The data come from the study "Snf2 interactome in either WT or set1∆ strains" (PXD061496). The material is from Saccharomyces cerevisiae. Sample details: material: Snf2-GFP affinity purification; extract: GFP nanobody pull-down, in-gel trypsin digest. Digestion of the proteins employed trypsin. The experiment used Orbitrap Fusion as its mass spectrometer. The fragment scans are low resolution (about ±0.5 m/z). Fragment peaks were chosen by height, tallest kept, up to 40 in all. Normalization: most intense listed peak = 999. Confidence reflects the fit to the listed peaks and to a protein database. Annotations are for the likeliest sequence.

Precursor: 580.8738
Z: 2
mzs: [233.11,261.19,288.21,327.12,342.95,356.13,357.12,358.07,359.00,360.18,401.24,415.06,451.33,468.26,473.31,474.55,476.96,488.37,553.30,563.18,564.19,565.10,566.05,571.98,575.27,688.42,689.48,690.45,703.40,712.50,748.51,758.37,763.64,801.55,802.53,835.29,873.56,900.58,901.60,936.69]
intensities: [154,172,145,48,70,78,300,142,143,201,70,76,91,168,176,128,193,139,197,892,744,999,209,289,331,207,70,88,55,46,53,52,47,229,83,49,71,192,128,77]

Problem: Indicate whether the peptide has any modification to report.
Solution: None to report.

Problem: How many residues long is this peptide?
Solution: The peptide has 10 residues.

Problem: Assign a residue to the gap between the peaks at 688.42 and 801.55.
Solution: A residue mass of 113.08, that of leucine or isoleucine (L/I), matches the observed gap of 113.13.

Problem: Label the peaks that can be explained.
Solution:
288.21	y2 +IR
488.37	y4 +SL
575.27	y5 +S
688.42	y6 +I
801.55	y7 +L
900.58	y8 +V
261.19	b2 +FL
360.18	b3 +V
473.31	b4 +L
873.56	b8
233.11	a2
571.98	prec-H2O^2
689.48	y6+i
802.53	y7+i
901.60	y8+i

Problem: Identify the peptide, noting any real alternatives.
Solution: FLVLISSLIR
Confidence: 99%

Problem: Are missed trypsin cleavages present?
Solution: Zero missed sites.

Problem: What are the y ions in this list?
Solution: y2, y4, y5, y6, y7 and y8.

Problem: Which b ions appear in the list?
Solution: b2, b3, b4 and b8.

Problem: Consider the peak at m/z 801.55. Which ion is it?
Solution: m/z 801.55 is due to y7, that is, the last 7 residues (LISSLIR), charge 1+.